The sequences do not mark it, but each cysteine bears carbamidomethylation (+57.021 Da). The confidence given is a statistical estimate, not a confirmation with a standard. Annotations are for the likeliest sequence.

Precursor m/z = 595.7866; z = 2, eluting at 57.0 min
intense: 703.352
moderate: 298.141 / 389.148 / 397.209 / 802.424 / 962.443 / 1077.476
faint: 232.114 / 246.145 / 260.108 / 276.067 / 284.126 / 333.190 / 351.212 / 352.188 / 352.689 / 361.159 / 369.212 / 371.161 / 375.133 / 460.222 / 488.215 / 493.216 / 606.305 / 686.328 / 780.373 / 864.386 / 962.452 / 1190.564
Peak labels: y3 = 333.190 | y6^2+ = 352.188 | a3 = 361.159 | DCV internal = 375.133 | b3 = 389.148 | a4 = 460.222 | b4 = 488.215 | y4 = 493.216 | y5 = 606.305 | y6-NH3 = 686.328 | y6 = 703.352 | y7 = 802.424 | y8 = 962.452 | y9 = 1077.476 | precursor = 1190.564
ID: IDCVPLCGTR 0.99
Modified residues: only the fixed ones
Chemical formula: C48H83N15O16S2
Calculated mass: 1189.5584 Da
Error: +0.2 ppm
Intensity explained: 76%
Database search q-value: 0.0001
Observed mass: 1189.559 Da

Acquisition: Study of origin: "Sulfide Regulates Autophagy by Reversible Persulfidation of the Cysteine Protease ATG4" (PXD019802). The biological source of the sample is Arabidopsis thaliana. The sample: genotype: wild type; material: leaf; treatment: abscisic acid; time: 3 h; medium: soil; extract: persulfidated proteins (tag-switch, streptavidin enrichment). Digestion: trypsin. Spectra were acquired on TripleTOF 5600.